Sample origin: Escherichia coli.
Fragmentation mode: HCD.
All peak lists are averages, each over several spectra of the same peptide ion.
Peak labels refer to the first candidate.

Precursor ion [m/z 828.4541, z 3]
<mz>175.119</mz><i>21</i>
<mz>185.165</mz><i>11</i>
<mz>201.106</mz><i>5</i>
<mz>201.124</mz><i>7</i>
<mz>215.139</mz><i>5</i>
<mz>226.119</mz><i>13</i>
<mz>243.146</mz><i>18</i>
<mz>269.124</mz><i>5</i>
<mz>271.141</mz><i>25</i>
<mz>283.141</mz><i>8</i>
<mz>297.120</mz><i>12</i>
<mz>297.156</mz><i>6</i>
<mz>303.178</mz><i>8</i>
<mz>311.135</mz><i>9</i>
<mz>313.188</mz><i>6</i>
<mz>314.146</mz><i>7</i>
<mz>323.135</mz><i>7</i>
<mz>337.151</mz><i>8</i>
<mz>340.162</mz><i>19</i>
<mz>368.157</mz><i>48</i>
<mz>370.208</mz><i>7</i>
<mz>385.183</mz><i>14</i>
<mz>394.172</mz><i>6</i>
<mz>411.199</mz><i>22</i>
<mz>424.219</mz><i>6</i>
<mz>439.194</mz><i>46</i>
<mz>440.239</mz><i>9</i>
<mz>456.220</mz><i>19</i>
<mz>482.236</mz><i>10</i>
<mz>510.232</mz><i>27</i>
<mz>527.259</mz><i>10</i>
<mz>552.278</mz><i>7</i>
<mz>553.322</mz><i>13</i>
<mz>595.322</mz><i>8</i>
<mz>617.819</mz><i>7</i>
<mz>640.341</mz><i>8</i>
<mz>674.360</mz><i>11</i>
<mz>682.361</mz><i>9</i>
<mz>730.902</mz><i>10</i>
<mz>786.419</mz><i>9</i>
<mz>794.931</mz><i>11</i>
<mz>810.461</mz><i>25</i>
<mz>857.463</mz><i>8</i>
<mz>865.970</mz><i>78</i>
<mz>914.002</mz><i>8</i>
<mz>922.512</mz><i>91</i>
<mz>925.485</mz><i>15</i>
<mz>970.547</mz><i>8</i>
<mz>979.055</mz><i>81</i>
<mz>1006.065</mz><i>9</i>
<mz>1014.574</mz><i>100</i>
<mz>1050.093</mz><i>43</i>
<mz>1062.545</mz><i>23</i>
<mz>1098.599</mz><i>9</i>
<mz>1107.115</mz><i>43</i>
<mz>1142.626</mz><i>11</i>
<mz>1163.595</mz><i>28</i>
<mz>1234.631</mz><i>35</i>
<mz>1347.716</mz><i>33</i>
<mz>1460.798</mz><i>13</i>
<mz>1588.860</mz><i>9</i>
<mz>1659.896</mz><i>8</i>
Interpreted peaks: y1 +R at 175.12 | y2 +Q at 303.18 | y3 +H at 440.24 | y4 +L at 553.32 | y5 +E at 682.36 | y6 +K at 810.46 | y7 +D at 925.49 | y8 +H at 1062.55 | y9 +T at 1163.60 | y10 +A at 1234.63 | y10++ at 617.82 | y11 +L at 1347.72 | y11++ at 674.36 | y12 +I at 1460.80 | y12++ at 730.90 | y13 +Q at 1588.86 | y13++ at 794.93 | y14 +A at 1659.90 | y15++ +A at 865.97 | y16++ +L at 922.51 | y17++ +L at 979.06 | y18++ +A at 1014.57 | y19++ +A at 1050.09 | y20++ +N at 1107.12 | y21++ +A at 1142.63 | b4 at 271.14 | b5 +N at 385.18 | b6 +A at 456.22 | b7 +A at 527.26 | b8 +L at 640.34 | y13-NH3++ at 786.42 | y15-NH3++ at 857.46 | y16-NH3++ at 914.00 | y17-NH3++ at 970.55 | y18-NH3++ at 1006.07 | y20-NH3++ at 1098.60 | b5-NH3 at 368.16 | b6-NH3 at 439.19 | b7-NH3 at 510.23 | a4 at 243.15 | int(AQI) at 313.19 | int(GAAN) at 314.15 | int(NAAL) at 370.21 | int(THDK) at 482.24
Best hit: AGAANAALLAAQILATHDKELHQR
Reliability: 0.99
Calculated monoisotopic mass: 2482.3405 Da; Intensity explained: 86%; Taxon: Escherichia coli